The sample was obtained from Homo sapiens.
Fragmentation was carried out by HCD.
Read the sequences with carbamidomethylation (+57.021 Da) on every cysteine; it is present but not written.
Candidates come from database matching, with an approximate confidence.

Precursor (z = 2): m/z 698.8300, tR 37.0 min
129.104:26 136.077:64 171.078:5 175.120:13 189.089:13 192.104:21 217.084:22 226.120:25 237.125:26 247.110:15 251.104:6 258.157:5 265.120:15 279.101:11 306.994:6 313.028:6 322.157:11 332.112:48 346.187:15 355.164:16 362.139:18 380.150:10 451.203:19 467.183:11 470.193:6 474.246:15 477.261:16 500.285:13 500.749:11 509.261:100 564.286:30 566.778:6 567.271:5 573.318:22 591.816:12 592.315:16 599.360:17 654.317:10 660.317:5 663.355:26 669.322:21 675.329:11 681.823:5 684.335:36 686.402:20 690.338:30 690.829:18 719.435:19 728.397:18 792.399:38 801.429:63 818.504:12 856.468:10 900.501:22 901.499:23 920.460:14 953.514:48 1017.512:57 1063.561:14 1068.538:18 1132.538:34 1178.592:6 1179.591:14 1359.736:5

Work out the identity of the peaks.
y1 +R = 175.120, y2 +M(ox) = 322.157, y3 +E = 451.203, y4 +L = 564.286, y5 +V = 663.355, y6 +E = 792.399, y7 +Q = 920.460, y8 +P = 1017.512, y8²⁺ = 509.261, y9 +D = 1132.538, y9²⁺ = 566.778, b2 +YT = 265.120, b3 +D = 380.150, y2-CH4SO = 258.157, y4-CH4SO = 500.285, y5-CH4SO = 599.360, y6-CH4SO = 728.397, y8-CH4SO = 953.514, y8-CH4SO²⁺ = 477.261, y8-NH3²⁺ = 500.749, y9-CH4SO = 1068.538, b2-H2O = 247.110, b3-H2O = 362.139, a2 = 237.125, int(PQE) = 355.164, int(DPQE) = 470.193, immonium Y = 136.077

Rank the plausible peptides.
1) YTDPQEVLEM(ox)R (prob. 99%)